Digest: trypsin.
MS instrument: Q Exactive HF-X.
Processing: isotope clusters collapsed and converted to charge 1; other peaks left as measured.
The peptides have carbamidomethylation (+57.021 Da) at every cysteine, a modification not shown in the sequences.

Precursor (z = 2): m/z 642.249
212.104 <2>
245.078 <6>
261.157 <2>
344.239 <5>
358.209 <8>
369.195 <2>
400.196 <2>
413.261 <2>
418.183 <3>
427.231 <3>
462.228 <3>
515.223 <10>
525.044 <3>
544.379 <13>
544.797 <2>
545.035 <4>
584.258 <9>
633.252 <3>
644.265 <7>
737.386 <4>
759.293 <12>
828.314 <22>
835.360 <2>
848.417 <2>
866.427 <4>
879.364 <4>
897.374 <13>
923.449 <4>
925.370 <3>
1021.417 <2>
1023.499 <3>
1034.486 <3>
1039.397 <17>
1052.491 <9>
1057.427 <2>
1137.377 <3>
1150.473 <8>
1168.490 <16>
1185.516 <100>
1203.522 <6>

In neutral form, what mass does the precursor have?
The value is 1282.483 Da, the product of (m/z − 1.00728) and 2.

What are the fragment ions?
y2 261.157, y3 358.209, b3 400.196, y4-H3PO4 427.231, b4 515.223, prec-H2O 2+ 633.252, b5 644.265, b6 759.293, b7-H3PO4 828.314, b8-H3PO4 925.370

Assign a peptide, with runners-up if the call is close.
RNEDEDS(ph)PNK
Confidence: 99%
Not ruled out: nothing close